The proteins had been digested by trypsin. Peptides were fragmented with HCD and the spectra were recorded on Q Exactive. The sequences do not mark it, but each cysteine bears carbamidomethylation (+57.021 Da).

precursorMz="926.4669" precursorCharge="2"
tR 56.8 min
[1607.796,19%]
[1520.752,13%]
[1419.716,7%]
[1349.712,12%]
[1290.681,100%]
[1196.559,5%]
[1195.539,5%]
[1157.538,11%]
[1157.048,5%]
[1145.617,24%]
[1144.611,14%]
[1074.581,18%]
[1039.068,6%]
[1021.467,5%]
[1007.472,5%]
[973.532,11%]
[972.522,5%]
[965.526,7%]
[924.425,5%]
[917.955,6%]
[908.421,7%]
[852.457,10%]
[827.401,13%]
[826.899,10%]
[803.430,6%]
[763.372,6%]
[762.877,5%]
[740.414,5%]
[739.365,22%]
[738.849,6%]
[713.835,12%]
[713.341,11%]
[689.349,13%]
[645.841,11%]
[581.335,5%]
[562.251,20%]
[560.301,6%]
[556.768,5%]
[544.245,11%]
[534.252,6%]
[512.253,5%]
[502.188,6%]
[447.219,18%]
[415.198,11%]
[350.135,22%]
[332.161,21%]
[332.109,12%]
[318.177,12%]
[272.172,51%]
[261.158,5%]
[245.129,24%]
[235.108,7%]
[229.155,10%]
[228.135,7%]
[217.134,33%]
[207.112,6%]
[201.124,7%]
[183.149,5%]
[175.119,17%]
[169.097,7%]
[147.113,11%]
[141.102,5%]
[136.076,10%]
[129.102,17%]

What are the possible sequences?
PFSTEPNNLINLSSYR
Chance of being right: 99%

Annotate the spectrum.
175.119 is y1+ +R, 512.253 is y4+ +SSY, 739.365 is y6+ +NL, 852.457 is y7+ +I, 965.526 is y8+ +L, 1290.681 is y11+ +PNN, 645.841 is y11++, 1419.716 is y12+ +E, 1520.752 is y13+ +T, 1607.796 is y14+ +S, 245.129 is b2+ +PF, 332.161 is b3+ +S, 562.251 is b5+ +TE, 415.198 is b4-H2O+, 544.245 is b5-H2O+, 217.134 is a2+, 534.252 is a5+, 917.955 is prec-NH3++, 201.124 is internal LS, 207.112 is internal FS-CO, 228.135 is internal NL, 235.108 is internal FS, 136.076 is imm Y